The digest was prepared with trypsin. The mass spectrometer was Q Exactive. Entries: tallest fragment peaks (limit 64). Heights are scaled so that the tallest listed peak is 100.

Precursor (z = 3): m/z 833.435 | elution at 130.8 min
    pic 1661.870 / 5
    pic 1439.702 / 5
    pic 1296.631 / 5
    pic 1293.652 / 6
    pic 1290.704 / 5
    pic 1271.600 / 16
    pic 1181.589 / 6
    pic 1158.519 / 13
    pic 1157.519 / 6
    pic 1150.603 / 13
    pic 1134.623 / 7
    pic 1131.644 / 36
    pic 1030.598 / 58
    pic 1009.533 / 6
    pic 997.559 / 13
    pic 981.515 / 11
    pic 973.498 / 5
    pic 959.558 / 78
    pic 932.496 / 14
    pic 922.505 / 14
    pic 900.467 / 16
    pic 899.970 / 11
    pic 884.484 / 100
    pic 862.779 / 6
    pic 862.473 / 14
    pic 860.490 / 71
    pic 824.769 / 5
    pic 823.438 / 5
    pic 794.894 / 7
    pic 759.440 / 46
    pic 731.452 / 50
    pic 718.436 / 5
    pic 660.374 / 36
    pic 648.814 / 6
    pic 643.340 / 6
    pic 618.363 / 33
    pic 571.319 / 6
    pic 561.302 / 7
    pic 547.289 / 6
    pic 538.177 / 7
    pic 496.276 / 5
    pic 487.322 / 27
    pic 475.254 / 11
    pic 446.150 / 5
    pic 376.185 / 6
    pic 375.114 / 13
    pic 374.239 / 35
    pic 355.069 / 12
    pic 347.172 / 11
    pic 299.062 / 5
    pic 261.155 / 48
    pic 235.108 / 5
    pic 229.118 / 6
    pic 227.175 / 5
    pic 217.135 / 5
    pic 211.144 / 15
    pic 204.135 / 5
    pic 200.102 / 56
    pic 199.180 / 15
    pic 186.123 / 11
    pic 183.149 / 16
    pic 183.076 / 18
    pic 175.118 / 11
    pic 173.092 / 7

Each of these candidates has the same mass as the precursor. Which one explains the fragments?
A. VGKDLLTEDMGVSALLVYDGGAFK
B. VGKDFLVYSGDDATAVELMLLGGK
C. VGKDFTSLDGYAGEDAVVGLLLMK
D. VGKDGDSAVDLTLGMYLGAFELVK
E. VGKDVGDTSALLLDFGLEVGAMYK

Candidate B.

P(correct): 99%
Ions assigned: 204.135 [y2]; 261.155 [y3]; 374.239 [y4]; 487.322 [y5]; 618.363 [y6]; 731.452 [y7]; 860.490 [y8]; 959.558 [y9]; 1030.598 [y10]; 1131.644 [y11]; 547.289 [b5]; 660.374 [b6]; 759.440 [b7]; 922.505 [b8]; 1009.533 [b9]; 1181.589 [b11]; 1296.631 [b12]; 648.814 [b12^2+]; 186.123 [y2-18]; 643.340 [b6-17]; 173.092 [internal-AT]; 199.180 [internal-LL-28]; 227.175 [internal-LL]; 229.118 [internal-VE]; 375.114 [internal-SGDD]; 376.185 [internal-DFL]; 475.254 [internal-DFLV]